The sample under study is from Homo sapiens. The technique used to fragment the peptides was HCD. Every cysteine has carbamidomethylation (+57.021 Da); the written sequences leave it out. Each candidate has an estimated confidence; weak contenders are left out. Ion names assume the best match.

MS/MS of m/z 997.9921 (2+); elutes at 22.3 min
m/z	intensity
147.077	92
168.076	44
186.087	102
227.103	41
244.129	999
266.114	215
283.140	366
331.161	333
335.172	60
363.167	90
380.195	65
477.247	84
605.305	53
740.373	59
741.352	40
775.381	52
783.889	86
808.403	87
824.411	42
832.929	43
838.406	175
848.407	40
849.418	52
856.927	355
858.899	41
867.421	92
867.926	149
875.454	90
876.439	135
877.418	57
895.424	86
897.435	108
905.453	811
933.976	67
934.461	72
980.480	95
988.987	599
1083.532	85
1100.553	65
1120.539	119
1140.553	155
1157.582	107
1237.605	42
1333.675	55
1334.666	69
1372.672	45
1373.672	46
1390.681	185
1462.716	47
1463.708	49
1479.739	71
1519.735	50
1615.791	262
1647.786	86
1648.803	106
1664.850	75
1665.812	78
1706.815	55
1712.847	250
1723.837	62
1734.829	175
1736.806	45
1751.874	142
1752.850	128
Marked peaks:
  147.077 y1+ +Q
  244.129 y2+ +P
  331.161 y3+ +S
  741.352 y7+
  838.406 y8+ +P
  895.424 y9+ +G
  1120.539 y11+ +PQ
  1333.675 y13+ +GR
  1390.681 y14+ +G
  1615.791 y16+ +PQ
  808.403 y16++
  1712.847 y17+ +P
  856.927 y17++
  905.453 y18++ +P
  933.976 y19++ +G
  186.087 b2+ +QG
  283.140 b3+ +P
  380.195 b4+ +P
  477.247 b5+ +P
  605.305 b6+ +Q
  875.454 b9+ +GGR
  1100.553 b11+ +PQ
  1157.582 b12+ +G
  1479.739 b15+ +PPQ
  740.373 b15++
  1751.874 b18+ +GQS
  876.439 b18++
  227.103 y2-NH3+
  877.418 y9-H2O+
  1372.672 y14-H2O+
  1373.672 y14-NH3+
  848.407 y17-NH3++
  168.076 b2-H2O+
  266.114 b3-NH3+
  363.167 b4-NH3+
  1083.532 b11-NH3+
  1140.553 b12-NH3+
  1237.605 b13-NH3+
  1334.666 b14-NH3+
  1462.716 b15-NH3+
  1519.735 b16-NH3+
  1647.786 b17-NH3+
  824.411 b17-NH3++
  1734.829 b18-NH3+
  867.421 b18-H2O++
  867.926 b18-NH3++
  988.987 precursor-H2O++
  1463.708 b15-NH3+ iso1
  1648.803 b17-NH3+ iso1
Leading candidate: QGPPPQGGRPQGPPQGQSPQ
Assignment confidence: 99%
Next best: -
Chemical formula: C84H131N29O28 | Calculated monoisotopic mass: 1993.9718 Da | Precursor mass error: -1.1 ppm | Explained intensity: 88% | Organism: Homo sapiens